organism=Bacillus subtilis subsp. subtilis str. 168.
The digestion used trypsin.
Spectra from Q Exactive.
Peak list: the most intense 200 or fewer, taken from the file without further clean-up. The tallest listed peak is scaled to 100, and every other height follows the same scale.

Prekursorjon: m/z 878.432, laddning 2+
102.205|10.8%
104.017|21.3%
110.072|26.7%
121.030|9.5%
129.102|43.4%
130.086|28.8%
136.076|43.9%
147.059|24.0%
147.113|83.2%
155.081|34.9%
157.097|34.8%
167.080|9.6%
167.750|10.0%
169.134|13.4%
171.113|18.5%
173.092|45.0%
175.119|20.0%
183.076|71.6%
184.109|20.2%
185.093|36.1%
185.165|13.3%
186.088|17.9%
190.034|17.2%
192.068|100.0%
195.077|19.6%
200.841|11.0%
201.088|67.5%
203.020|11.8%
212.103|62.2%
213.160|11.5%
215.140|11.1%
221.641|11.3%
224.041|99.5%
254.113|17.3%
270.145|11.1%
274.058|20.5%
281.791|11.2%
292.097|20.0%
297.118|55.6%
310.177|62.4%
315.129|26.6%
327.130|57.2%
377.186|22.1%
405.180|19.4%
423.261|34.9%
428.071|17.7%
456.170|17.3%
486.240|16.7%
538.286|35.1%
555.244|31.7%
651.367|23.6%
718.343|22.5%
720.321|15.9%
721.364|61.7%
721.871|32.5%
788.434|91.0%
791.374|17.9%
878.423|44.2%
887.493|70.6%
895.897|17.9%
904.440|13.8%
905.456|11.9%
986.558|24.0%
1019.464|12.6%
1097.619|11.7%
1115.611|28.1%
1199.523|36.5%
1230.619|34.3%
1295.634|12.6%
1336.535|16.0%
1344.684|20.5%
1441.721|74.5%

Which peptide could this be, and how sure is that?
1) EANPNDEVVHIDLYK, 0.99

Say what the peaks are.
y6 (788.434), y1 (147.113), y12 (1441.721), b2-18 (183.076), y7 (887.493), b2 (201.088), y2 (310.177), internal-NP (212.103), y12^2+ (721.364), internal-PND (327.130), b3-18 (297.118), a2 (173.092), precursor^2+ (878.423), Imm-Y (136.076), y1-18 (129.102), y4 (538.286), y3 (423.261), y10 (1230.619), y12^2+ M+1 (721.871), internal-PNDEV (555.244), y1-17 (130.086), y9 (1115.611), Imm-H (110.072), b3 (315.129), y8 (986.558), y5 (651.367), y11 (1344.684), internal-NP-28 (184.109), internal-AN (186.088), internal-PNDE (456.170), y9-18 (1097.619)